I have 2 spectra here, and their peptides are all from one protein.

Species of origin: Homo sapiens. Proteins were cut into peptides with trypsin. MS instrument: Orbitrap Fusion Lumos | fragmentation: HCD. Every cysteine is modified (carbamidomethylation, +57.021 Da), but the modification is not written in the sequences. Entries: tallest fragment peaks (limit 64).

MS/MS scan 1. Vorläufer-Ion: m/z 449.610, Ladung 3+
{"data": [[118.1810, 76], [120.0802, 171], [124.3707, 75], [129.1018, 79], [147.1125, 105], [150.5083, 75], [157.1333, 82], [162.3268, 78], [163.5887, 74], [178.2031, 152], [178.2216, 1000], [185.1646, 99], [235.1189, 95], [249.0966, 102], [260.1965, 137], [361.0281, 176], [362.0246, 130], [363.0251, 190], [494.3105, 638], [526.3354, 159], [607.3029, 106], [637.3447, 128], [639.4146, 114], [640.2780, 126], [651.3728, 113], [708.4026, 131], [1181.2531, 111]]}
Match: K(+114.04)LVAIVDPHIK
Conf.: firm, 99%
Also possible: -
Matched peaks: [(147.1125, "y1"), (260.1965, "y2"), (494.3105, "y4"), (708.4026, "y6"), (526.3354, "b4"), (639.4146, "b5"), (129.1018, "y1-H2O")]

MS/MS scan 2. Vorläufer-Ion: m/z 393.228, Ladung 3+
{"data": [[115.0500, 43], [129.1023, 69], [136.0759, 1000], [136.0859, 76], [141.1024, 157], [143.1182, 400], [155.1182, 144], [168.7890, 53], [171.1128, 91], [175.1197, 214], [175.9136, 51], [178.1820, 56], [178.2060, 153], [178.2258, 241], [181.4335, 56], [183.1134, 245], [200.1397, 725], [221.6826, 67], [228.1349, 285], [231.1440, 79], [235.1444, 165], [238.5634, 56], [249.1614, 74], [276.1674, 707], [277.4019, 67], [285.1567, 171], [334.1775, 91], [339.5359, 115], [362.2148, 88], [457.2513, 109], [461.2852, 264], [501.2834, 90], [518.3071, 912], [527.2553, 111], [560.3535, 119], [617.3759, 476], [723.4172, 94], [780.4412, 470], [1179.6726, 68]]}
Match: NLGLYVK(+114.04)TR
Conf.: firm, 99%
Also possible: -
Matched peaks: [(175.1197, "y1"), (276.1674, "y2"), (518.3071, "y3"), (617.3759, "y4"), (780.4412, "y5"), (228.1349, "b2"), (285.1567, "b3"), (501.2834, "y3-NH3"), (200.1397, "a2"), (143.1182, "int LG-CO"), (171.1128, "int LG"), (334.1775, "int GLY"), (136.0759, "immonium Y")]

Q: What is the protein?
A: Neutral alpha-glucosidase AB (GANAB, Q14697).

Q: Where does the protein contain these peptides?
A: KLVAIVDPHIK (462-472), NLGLYVKTR (485-493).

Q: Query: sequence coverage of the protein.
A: That is 20 of 944 residues, so 2%.